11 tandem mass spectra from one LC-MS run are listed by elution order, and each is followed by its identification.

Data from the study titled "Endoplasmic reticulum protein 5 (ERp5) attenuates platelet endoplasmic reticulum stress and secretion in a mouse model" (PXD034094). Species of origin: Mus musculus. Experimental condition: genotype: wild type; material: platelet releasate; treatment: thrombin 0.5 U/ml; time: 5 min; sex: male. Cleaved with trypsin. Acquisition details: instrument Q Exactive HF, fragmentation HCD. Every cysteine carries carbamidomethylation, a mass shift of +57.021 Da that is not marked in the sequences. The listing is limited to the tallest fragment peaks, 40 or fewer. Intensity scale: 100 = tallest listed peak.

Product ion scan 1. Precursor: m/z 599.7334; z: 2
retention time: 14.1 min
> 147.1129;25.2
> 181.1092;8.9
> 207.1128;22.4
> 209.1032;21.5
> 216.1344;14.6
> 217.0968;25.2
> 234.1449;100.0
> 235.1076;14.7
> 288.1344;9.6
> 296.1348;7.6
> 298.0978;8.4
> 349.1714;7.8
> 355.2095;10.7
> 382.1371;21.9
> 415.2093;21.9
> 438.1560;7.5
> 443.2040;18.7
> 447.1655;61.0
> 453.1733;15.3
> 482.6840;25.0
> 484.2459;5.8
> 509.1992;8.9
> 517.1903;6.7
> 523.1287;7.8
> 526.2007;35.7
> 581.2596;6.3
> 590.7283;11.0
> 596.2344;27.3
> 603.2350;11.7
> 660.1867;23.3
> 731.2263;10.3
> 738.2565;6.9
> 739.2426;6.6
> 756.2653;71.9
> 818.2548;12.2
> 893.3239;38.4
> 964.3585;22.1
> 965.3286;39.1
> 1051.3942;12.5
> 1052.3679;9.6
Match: FSAHCSCDSK (0.99)
Formula: C47H71N15O18S2
Calculated monoisotopic mass: 1197.4543 Da
Protein's organism: Mus musculus
Observed mass: 1197.452 Da
Order not shown by the fragments: none
Marked peaks: 234.14: y2 | 756.27: y6 | 447.17: y7++ | 965.33: b8 | 893.32: y7 | 526.20: y9++ | 596.23: y5 | 147.11: y1 | 217.10: b2-H2O | 482.68: y8++ | 207.11: a2 | 964.36: y8 | 415.21: a4 | 209.10: internal AH | 443.20: b4 | 235.11: b2 | 216.13: y2-H2O | 1051.39: y9 | 603.24: b5 | 590.73: prec-H2O++ | 288.13: b3-H2O | 181.11: internal AH-CO | 509.20: y4 | 298.10: internal HC | 523.13: internal CSCD | 349.17: y3 | 296.13: internal SAH | 438.16: y7-H2O++ | 738.26: y6-H2O | 517.19: y9-H2O++ | 739.24: y6-NH3

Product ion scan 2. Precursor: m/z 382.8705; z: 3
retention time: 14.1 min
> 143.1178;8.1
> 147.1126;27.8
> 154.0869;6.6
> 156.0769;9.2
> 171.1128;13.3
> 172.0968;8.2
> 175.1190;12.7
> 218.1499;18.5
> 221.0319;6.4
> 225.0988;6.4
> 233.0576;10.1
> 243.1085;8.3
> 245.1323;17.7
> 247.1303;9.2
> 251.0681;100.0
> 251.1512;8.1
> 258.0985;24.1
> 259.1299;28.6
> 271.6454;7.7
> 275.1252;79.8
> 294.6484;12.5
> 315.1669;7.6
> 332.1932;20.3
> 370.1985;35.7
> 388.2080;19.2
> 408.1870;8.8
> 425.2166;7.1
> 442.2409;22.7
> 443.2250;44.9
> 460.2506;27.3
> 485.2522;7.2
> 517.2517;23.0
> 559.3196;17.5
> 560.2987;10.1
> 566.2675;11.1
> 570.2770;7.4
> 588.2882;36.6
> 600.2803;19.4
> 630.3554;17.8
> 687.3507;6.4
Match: HHLEAVQNAK (0.99)
Formula: C49H79N17O15
Calculated monoisotopic mass: 1145.5942 Da
Protein's organism: Mus musculus
Observed mass: 1145.590 Da
Order not shown by the fragments: none
Marked peaks: 275.13: b2 | 443.23: y4-NH3 | 588.29: b5 | 370.20: b3-H2O | 259.13: b4++ | 147.11: y1 | 460.25: y4 | 517.25: b4 | 442.24: y4-H2O | 332.19: y3 | 388.21: b3 | 218.15: y2 | 630.36: y6 | 559.32: y5 | 171.11: internal AV | 294.65: b5++ | 247.13: a2 | 243.11: internal QN | 143.12: internal AV-CO | 251.15: internal HL | 315.17: y3-NH3 | 570.28: b5-H2O | 687.35: b6

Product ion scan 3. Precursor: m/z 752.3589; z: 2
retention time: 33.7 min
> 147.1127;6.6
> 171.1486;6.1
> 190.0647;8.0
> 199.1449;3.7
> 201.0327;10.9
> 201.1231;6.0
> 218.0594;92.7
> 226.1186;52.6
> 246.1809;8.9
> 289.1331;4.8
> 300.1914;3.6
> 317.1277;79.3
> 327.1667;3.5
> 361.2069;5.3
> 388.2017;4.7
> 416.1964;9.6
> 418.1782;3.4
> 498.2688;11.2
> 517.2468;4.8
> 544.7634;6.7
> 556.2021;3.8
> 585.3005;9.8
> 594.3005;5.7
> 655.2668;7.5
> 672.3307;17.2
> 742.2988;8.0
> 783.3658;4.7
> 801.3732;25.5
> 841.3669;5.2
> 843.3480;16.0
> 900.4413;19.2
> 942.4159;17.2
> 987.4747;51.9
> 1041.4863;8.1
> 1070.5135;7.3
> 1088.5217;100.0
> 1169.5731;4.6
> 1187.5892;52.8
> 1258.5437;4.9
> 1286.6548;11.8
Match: GCVVTSVESSHDVK (0.99)
Formula: C61H102N18O24S
Calculated monoisotopic mass: 1502.7035 Da
Protein's organism: Mus musculus
Observed mass: 1502.703 Da
Order not shown by the fragments: G1-C2
Marked peaks: 1088.52: y10 | 218.06: b2 | 317.13: b3 | 1187.59: y11 | 987.47: y9 | 801.37: y7 | 900.44: y8 | 672.33: y6 | 1286.65: y12 | 498.27: y4 | 585.30: y5 | 416.20: b4 | 246.18: y2 | 190.06: a2 | 1070.51: y10-H2O | 544.76: y10++ | 147.11: y1 | 171.15: internal VV-CO | 201.12: internal VT | 594.30: y11++ | 361.21: y3 | 1258.54: b12 | 289.13: a3 | 517.25: b5 | 388.20: a4 | 783.37: y7-H2O | 1169.57: y11-H2O | 199.14: internal VV | 300.19: internal VVT

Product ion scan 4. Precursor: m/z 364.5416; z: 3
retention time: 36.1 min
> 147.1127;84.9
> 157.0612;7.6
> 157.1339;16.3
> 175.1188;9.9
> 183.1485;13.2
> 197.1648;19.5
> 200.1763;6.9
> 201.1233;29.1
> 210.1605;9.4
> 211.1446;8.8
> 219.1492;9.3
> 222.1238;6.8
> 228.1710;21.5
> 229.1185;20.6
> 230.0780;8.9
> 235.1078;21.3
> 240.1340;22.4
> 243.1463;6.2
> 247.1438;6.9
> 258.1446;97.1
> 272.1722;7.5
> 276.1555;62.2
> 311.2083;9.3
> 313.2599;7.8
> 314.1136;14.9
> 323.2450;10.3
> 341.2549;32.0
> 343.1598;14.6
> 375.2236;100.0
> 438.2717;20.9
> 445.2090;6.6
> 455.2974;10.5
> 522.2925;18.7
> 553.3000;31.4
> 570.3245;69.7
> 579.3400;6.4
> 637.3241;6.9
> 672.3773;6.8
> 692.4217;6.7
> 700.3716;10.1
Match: KVINDFVEK (0.99)
Formula: C50H82N12O15
Calculated monoisotopic mass: 1090.6023 Da
Observed mass: 1090.603 Da
Order not shown by the fragments: K1-V2
Marked peaks: 375.22: y3 | 258.14: y2-H2O | 147.11: y1 | 570.32: b5 | 276.16: y2 | 341.25: b3 | 553.30: b5-NH3 | 201.12: internal VE-CO | 228.17: b2 | 438.27: b4-NH3 | 229.12: internal VE | 522.29: y4 | 343.16: internal IND | 455.30: b4 | 323.25: b3-H2O | 700.37: b6-NH3 | 210.16: b2-H2O | 219.15: b4-H2O++ | 230.08: internal ND | 211.14: b2-NH3 | 313.26: a3 | 200.18: a2 | 247.14: internal FV | 637.32: y5

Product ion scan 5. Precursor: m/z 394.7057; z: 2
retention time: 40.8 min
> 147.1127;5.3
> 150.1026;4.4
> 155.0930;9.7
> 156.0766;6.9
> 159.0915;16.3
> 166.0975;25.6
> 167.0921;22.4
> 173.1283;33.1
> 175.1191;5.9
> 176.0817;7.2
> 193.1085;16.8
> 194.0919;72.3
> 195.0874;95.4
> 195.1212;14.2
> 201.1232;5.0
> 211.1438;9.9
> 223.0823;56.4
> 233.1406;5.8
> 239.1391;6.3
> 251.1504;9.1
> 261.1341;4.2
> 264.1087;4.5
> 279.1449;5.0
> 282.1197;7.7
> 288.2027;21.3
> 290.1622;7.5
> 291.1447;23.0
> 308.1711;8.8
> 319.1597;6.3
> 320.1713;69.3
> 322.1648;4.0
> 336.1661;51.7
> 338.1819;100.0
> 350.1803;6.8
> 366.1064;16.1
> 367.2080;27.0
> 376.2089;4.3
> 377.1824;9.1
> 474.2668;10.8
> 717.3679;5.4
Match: AGWADIR (0.90)
Formula: C35H53N11O10
Calculated monoisotopic mass: 787.3977 Da
Protein's organism: Mus musculus
Observed mass: 787.397 Da
Order not shown by the fragments: G2-W3, A4-D5
Marked peaks: 288.20: y2 | 159.09: imm. W | 474.27: y4 | 350.18: y6-H2O++ | 175.12: y1 | 717.37: y6 | 322.16: y5-NH3++

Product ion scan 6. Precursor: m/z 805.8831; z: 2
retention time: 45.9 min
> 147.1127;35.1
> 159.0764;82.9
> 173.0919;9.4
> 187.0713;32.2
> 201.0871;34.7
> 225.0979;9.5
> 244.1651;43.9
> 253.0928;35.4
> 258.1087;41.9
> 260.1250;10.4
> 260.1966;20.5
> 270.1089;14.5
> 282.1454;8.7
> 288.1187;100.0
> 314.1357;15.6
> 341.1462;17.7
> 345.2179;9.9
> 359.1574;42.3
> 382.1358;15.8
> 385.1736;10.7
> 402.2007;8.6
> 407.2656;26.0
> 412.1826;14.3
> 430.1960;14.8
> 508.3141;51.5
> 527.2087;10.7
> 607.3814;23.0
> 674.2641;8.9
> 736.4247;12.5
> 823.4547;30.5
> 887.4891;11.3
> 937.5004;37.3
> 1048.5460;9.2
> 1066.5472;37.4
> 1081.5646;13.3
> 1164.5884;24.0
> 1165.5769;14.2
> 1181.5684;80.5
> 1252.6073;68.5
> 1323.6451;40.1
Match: TGEAADENSEVTFIK (0.99)
Formula: C68H107N17O28
Calculated monoisotopic mass: 1609.7471 Da
Observed mass: 1609.752 Da
Order not shown by the fragments: T1-G2
Marked peaks: 288.12: b3 | 159.08: b2 | 1181.57: y10 | 1252.61: y11 | 508.31: y4 | 359.16: b4 | 258.11: internal GEA | 1323.65: y12 | 1066.55: y9 | 937.50: y8 | 147.11: y1 | 201.09: internal EA | 187.07: internal GE | 823.45: y7 | 407.27: y3 | 607.38: y5 | 260.20: y2 | 341.15: b4-H2O | 430.20: b5 | 270.11: b3-H2O | 412.18: b5-H2O | 736.42: y6 | 527.21: b6-H2O | 260.13: a3 | 173.09: internal EA-CO | 674.26: b7 | 402.20: a5

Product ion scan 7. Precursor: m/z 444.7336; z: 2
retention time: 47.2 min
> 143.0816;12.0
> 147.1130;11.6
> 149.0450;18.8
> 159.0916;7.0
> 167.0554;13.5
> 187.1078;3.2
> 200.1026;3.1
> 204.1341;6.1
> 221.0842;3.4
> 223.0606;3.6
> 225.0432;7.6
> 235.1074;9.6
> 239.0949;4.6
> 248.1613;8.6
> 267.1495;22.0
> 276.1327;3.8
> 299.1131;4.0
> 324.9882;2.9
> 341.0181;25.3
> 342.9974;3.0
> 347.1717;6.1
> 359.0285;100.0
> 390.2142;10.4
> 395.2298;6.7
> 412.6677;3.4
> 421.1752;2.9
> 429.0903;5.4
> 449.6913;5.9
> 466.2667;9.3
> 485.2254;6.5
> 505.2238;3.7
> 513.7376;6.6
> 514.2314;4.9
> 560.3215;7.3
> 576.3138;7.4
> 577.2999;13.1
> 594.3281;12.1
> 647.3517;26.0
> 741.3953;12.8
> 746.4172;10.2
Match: FFQAFTK (0.99)
Formula: C45H61N9O10
Calculated monoisotopic mass: 887.4541 Da
Protein's organism: Mus musculus
Observed mass: 887.453 Da
Order not shown by the fragments: none
Marked peaks: 267.15: a2 | 577.30: y5-NH3 | 741.40: y6 | 594.33: y5 | 147.11: y1 | 466.27: y4 | 248.16: y2 | 576.31: y5-H2O | 395.23: y3 | 347.17: internal FQA

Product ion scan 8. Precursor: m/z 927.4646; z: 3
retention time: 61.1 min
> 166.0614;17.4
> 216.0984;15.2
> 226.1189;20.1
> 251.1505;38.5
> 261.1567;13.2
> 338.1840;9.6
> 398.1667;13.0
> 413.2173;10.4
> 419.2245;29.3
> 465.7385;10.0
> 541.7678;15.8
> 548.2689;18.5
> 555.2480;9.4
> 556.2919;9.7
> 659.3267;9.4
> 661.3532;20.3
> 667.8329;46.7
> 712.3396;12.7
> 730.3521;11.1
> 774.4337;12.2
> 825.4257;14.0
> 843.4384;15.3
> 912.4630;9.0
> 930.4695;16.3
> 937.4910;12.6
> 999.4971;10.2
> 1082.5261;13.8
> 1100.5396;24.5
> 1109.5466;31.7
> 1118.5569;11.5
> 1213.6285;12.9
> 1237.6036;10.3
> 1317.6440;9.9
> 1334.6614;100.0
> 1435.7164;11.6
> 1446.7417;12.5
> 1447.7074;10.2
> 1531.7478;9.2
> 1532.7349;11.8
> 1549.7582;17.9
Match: IHSAFSSLSSTINTPQGDYLLESANK (0.99)
Formula: C121H190N32O43
Calculated monoisotopic mass: 2779.3665 Da
Protein's organism: Mus musculus
Observed mass: 2779.372 Da
Order not shown by the fragments: I1-H2, A4-F5, S10-T11, G17-D18, S23-A24
Marked peaks: 1334.66: y12 | 667.83: y12++ | 251.15: b2 | 1109.55: y10 | 419.22: y4 | 1100.54: b11-H2O | 661.35: y6 | 226.12: internal PQ | 548.27: y5 | 1549.76: y14 | 930.47: b9 | 843.44: b8 | 216.10: internal NT | 825.43: b8-H2O | 261.16: y2 | 398.17: internal PQGD | 1213.63: b12-H2O | 712.34: b7-H2O | 937.49: y8 | 1446.74: b14 | 774.43: y7 | 1532.73: y14-NH3 | 1435.72: y13 | 1118.56: b11 | 730.35: b7 | 413.22: b8-H2O++ | 1237.60: y11 | 999.50: b10-H2O | 465.74: b9++ | 1317.64: b25++ | 556.29: b5 | 338.18: b3 | 659.33: y12-NH3++ | 1531.75: y14-H2O | 912.46: b9-H2O

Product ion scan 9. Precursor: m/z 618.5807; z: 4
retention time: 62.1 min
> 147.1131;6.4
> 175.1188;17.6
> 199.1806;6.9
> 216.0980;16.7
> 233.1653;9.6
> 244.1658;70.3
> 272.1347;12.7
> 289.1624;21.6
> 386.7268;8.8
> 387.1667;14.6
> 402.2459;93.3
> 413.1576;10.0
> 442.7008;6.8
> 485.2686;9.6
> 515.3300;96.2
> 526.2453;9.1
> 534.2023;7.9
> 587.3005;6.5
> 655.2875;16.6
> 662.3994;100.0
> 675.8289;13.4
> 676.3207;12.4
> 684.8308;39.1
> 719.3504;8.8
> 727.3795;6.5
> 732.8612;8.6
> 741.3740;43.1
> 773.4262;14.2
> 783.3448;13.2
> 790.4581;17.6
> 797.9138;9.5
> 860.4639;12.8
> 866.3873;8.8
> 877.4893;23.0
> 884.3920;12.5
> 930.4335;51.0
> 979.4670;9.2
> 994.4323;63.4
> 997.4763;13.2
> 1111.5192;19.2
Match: M[Oxidation]QHLEQTLNKELISQFLLNR (0.99)
Formula: C108H179N31O33S
Calculated monoisotopic mass: 2470.3002 Da
Protein's organism: Mus musculus
Observed mass: 2470.294 Da
Order not shown by the fragments: M1-H3, K10-E11
Marked peaks: 662.40: y5 | 515.33: y4 | 402.25: y3 | 741.37: b12++ | 684.83: b11++ | 877.49: y7 | 289.16: y2 | 1111.52: b9 | 175.12: y1 | 790.46: y6 | 216.10: internal SQ | 655.29: b5 | 773.43: y6-NH3 | 675.83: b11-H2O++ | 783.34: b6 | 997.48: b8 | 860.46: y7-NH3 | 272.13: y2-NH3 | 884.39: b7 | 676.32: b11-NH3++ | 413.16: b3 | 485.27: internal LNKE | 797.91: b13++ | 979.47: b8-H2O | 526.25: b4 | 719.35: b6-CH4SO | 866.39: b7-H2O | 732.86: b12-NH3++ | 442.70: b7++

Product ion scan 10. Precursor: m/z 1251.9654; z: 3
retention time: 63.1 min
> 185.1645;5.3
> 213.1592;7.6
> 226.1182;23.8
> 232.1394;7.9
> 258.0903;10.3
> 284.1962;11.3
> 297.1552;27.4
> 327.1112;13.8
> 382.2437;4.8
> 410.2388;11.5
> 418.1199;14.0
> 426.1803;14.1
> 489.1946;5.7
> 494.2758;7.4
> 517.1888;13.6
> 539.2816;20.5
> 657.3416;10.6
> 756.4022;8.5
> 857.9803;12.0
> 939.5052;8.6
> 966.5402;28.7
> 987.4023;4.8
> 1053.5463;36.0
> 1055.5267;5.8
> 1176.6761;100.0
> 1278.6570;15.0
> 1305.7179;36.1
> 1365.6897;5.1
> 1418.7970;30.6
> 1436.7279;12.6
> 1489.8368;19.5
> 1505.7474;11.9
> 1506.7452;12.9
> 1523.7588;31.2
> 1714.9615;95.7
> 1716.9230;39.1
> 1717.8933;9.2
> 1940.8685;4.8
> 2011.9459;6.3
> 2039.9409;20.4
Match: VLALYNQHNPGASASPCCVPQALEPLPIVYYVGR (0.99)
Formula: C169H261N45O48S2
Calculated monoisotopic mass: 3752.8807 Da
Protein's organism: Mus musculus
Observed mass: 3752.874 Da
Order not shown by the fragments: V1-L2, L4-H8, P10-A12, P16-C18, P20-Q21, P25-L26, P27-I28, V29-Y30, Y31-V32, G33-R34
Marked peaks: 1176.68: y10 | 1714.96: y15 | 1305.72: y11 | 1053.55: b9 | 1523.76: b15 | 1418.80: y12 | 966.54: y8 | 297.16: internal PQA | 226.12: internal PQ | 539.28: internal IVYY | 2039.94: b19 | 1489.84: y13 | 1278.66: b12 | 418.12: internal PCC | 517.19: internal PCCV | 1506.75: b15-NH3 | 1436.73: b14 | 857.98: y15++ | 1505.75: b15-H2O | 410.24: internal PQAL | 284.20: b3 | 258.09: internal PC | 939.51: b8 | 756.40: y6 | 232.14: y2 | 213.16: b2 | 494.28: y4 | 2011.95: a19 | 185.16: a2 | 1365.69: b13 | 1940.87: b18

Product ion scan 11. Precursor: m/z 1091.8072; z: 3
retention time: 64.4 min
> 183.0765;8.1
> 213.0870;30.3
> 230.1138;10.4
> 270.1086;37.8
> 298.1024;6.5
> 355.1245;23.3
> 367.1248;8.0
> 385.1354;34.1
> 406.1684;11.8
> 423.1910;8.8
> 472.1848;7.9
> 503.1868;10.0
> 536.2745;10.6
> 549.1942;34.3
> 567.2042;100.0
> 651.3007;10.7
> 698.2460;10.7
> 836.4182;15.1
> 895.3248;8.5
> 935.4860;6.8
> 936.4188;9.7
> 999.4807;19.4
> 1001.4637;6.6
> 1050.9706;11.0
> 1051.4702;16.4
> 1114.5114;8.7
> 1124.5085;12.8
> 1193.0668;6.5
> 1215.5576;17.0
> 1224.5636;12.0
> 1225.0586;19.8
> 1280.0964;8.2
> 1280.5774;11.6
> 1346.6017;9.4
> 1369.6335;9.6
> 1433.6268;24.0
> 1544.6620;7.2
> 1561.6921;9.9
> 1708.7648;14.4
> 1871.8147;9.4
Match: [Gln->pyro-Glu]-QADGPDMQSLFTQYFQSMTDYGKDLM[Oxidation]EK (0.99)
Formula: C142H209N33O50S3
Calculated monoisotopic mass: 3272.3988 Da
Protein's organism: Mus musculus
Observed mass: 3272.400 Da
Order not shown by the fragments: Q1-A2, P5-D6, S9-L10, T12-Q13, G22-K23, M26-K28
Marked peaks: 567.20: b6 | 270.11: a3 | 549.19: b6-H2O | 385.14: internal DGPD | 213.09: internal PD | 1433.63: y12 | 355.12: b4 | 1225.06: y20++ M+1 | 999.48: y8 | 1215.56: y10 | 1051.47: y17++ M+1 | 836.42: y7 | 1708.76: y14 | 1124.51: y18++ | 1224.56: y20++ | 406.17: y3-NH3 | 1050.97: y17++ | 651.30: y5 | 698.25: b7 | 536.27: y4 | 230.11: internal TQ | 1561.69: y13 | 936.42: y15++ | 1369.63: y12-CH4SO | 1346.60: y11 | 1871.81: y15 | 423.19: y3 | 1114.51: y9 | 895.32: b9-H2O | 183.08: b2 | 472.18: internal PDMQ | 1544.66: y13-NH3 | 935.49: y8-CH4SO | 298.10: b3